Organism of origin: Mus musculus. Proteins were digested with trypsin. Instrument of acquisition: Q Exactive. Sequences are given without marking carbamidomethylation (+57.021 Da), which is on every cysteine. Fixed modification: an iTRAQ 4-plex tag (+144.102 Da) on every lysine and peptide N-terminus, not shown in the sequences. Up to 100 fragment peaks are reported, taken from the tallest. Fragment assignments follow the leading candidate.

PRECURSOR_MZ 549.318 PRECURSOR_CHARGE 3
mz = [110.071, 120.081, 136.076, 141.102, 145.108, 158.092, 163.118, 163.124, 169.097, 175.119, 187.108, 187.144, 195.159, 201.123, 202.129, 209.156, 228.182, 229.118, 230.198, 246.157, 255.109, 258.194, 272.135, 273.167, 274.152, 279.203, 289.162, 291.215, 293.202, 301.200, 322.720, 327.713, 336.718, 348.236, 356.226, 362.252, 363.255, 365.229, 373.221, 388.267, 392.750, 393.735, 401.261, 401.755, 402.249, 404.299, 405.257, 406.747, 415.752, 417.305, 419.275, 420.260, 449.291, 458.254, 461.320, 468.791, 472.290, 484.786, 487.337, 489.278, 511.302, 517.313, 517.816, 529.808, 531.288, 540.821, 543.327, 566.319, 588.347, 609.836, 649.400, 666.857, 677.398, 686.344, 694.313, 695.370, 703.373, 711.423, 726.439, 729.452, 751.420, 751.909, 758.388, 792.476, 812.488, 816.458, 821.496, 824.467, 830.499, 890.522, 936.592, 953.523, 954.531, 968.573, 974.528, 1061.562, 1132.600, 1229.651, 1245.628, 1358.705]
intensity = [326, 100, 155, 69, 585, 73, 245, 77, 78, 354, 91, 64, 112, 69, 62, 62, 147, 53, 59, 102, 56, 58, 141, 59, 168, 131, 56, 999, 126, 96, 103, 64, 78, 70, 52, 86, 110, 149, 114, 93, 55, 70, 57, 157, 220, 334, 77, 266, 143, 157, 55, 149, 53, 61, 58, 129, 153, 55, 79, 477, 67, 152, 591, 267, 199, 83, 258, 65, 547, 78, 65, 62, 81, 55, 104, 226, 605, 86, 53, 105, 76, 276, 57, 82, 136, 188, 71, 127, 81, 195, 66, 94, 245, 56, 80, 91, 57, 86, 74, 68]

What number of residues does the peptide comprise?
13 residues in total.

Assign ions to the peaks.
145.108 whole tag, 158.092 y1-NH3, 175.119 y1, 209.156 b1++, 272.135 y2-NH3, 289.162 y2, 293.202 b3++, 327.713 b4-H2O++, 336.718 b4++, 356.226 b5-H2O++, 365.229 b5++, 402.249 y3, 406.747 b6-H2O++, 415.752 b6++, 417.305 b1, 472.290 b7++, 489.278 y4, 529.808 b8++, 531.288 y10++, 588.347 y5, 686.344 y6-NH3, 703.373 y6, 729.452 b5, 812.488 b6-H2O, 816.458 y7, 830.499 b6, 974.528 y9, 1061.562 y10, 1132.600 y11, 1229.651 y12

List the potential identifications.
KPASGTLDVSLNR
Est. probability: 0.99

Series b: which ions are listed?
b1, b3, b4, b5, b6, b7 and b8.

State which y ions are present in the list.
y1, y2, y3, y4, y5, y6, y7, y9, y10, y11 and y12.